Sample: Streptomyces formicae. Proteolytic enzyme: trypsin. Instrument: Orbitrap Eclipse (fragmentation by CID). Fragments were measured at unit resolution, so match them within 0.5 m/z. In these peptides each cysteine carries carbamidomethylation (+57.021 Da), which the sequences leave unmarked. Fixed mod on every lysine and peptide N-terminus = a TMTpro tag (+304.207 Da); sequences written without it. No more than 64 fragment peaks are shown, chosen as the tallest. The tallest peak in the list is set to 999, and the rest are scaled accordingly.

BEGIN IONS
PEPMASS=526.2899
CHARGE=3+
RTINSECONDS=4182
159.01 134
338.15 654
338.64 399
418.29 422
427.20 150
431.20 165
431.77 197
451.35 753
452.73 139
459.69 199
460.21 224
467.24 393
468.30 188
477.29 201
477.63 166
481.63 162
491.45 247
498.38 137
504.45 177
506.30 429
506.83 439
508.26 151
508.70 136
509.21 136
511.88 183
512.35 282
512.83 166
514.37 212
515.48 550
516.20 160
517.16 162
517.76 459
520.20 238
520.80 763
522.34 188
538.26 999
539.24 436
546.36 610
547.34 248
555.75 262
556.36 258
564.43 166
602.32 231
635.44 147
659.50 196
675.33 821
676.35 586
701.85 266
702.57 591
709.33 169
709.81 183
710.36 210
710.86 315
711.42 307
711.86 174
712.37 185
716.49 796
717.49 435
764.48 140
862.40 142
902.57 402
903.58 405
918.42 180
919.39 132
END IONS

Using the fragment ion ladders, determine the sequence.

The precursor sits at m/z 526.2899 with charge 3+, so the neutral mass is 1575.848 Da.

Here is the y series, read from the C-terminus and starting from water plus a proton (19.018):
y? 467.24: +448.22 = a gap (residues unknown)
y? 538.26: +71.02 = A
y? 675.33: +137.07 = H
y? 918.42: +243.09 = possibly D + Q, or E + N, or G + W, or R + S (order not shown)
Spacing between the final y ion and MH+: 658.44 = a gap (residues unknown)

b-ion series, N-terminus onward, starting at 1.007 (a proton):
b1 418.29: +417.28 = L/I with the terminal +304.21
b2 546.36: +128.07 = Q
b3 659.50: +113.14 = L/I
b4 716.49: +56.99 = G
b5 902.57: +186.08 = W

These steps get as far as LQLGWHA[448.22 Da], leaving the gaps open. Any L could be I.

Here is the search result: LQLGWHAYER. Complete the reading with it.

The gap of 448.22 is YER, calculated 448.207.
Calculated mass 1575.848 Da; observed 1575.848 Da.

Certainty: 99%
Annotation:
mz,ion
159.01,immonium W
338.15,y5²⁺
418.29,b1
431.20,y6²⁺
460.21,y7²⁺
467.24,y3
516.20,y8²⁺
538.26,y4
539.24,y4 isotope
546.36,b2
547.34,b2 isotope
555.75,b7²⁺
659.50,b3
675.33,y5
701.85,b9²⁺
716.49,b4
717.49,b4 isotope
902.57,b5
918.42,y7
919.39,y7 isotope